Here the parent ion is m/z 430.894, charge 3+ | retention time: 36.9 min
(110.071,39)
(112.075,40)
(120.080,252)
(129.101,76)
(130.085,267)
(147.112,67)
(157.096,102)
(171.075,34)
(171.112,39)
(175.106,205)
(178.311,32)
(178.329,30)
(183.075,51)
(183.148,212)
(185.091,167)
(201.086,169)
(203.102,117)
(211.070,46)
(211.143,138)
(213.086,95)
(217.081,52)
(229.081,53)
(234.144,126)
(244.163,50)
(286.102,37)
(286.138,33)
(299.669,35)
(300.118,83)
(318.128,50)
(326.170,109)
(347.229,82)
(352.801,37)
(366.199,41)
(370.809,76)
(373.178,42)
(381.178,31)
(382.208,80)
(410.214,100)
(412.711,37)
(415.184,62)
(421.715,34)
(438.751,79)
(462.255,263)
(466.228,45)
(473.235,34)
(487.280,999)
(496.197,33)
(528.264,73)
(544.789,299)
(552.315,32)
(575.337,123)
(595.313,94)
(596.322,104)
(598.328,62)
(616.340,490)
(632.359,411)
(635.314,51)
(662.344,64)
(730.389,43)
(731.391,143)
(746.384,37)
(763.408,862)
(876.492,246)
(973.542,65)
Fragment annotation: y1 (147.112) | y2 (244.163) | y5 (616.340) | y6 (763.408) | y6^2+ (382.208) | y7 (876.492) | y7^2+ (438.751) | y8 (973.542) | y8^2+ (487.280) | y9^2+ (544.789) | y10^2+ (595.313) | b2 (203.102) | b3 (318.128) | b4 (415.184) | b5 (528.264) | y1-H2O (129.101) | y1-NH3 (130.085) | y5-H2O (598.328) | y5-H2O^2+ (299.669) | y6-NH3 (746.384) | b2-H2O (185.091) | b3-H2O (300.118) | a2 (175.106) | int PL-CO (183.148) | int PL (211.143) | int N[+0.9840]P (213.086) | int TN[+0.9840] (217.081) | int N[+0.9840]PL (326.170) | int N[+0.9840]PLF (473.235) | int PLFESR (730.389) | immonium F (120.080)
Sequence: TTN[+0.9840]PLFESRPK - 99%
Mods: deamidation on N3
Molecular formula: C57H91N15O19
Calculated monoisotopic mass: 1289.6616 Da
Share of listed intensity explained: 68%
Cleavages seen: 8 of 10
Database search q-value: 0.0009
Measured neutral mass: 1289.660 Da
Stretches of unproven order: E7-R9

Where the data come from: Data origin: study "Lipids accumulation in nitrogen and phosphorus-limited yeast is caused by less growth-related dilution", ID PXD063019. Species listed for the study: Yarrowia lipolytica and Rhodotorula toruloides. Sample details: strain: IFO0880; material: cells; method: label-free data-dependent acquisition, Orbitrap Fusion Lumos. The enzyme used for digestion was trypsin. Method used for fragmentation: HCD.